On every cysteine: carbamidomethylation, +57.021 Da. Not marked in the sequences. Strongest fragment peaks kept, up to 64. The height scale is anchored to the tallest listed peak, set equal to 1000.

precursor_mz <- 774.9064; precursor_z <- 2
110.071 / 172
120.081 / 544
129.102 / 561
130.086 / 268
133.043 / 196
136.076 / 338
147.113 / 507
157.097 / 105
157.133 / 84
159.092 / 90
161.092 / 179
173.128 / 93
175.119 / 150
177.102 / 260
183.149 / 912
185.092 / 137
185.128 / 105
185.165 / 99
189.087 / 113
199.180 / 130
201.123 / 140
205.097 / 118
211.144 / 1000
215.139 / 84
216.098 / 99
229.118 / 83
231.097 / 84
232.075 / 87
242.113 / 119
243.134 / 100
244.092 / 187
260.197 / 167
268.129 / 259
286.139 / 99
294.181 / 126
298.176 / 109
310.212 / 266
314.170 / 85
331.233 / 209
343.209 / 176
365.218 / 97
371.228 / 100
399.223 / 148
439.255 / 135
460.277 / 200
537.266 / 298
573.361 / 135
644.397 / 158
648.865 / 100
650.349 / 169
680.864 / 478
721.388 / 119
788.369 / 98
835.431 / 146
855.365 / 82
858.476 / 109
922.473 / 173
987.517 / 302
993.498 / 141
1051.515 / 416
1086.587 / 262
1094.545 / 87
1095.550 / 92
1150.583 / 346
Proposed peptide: TSPLVEMM(+15.99)AIEAIK
P(correct): 0.50
Other possibilities: TSPLVEM(+15.99)MAIEAIK 0.50
Protein match: Iron-containing alcohol dehydrogenase (Cthe_0394, A3DCF3) | Position in protein: 209-222
Peak identities (best match): 147.113 [y1] | 260.197 [y2] | 331.233 [y3] | 460.277 [y4] | 573.361 [y5] | 644.397 [y6] | 922.473 [y8] | 1051.515 [y9] | 1150.583 [y10] | 680.864 [y12++] | 189.087 [b2] | 286.139 [b3] | 399.223 [b4] | 129.102 [y1-H2O] | 130.086 [y1-NH3] | 858.476 [y8-CH4SO] | 987.517 [y9-CH4SO] | 1086.587 [y10-CH4SO] | 648.865 [y12-CH4SO++] | 268.129 [b3-H2O] | 161.092 [a2] | 371.228 [a4] | 298.176 [int SPL] | 310.212 [int PLV] | 314.170 [int AIE] | 439.255 [int PLVE]

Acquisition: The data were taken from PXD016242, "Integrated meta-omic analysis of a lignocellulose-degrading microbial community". Experimental condition: organism: SEM1b microbial consortium (Ruminiclostridium thermocellum, Coprothermobacter proteolyticus, Methanothermobacter thermautotrophicus and others); material: cells from culture; medium: spruce cellulose medium; time: 18 h. The protein sample was treated with trypsin for digestion. Fragmentation by HCD; spectra measured on Q Exactive.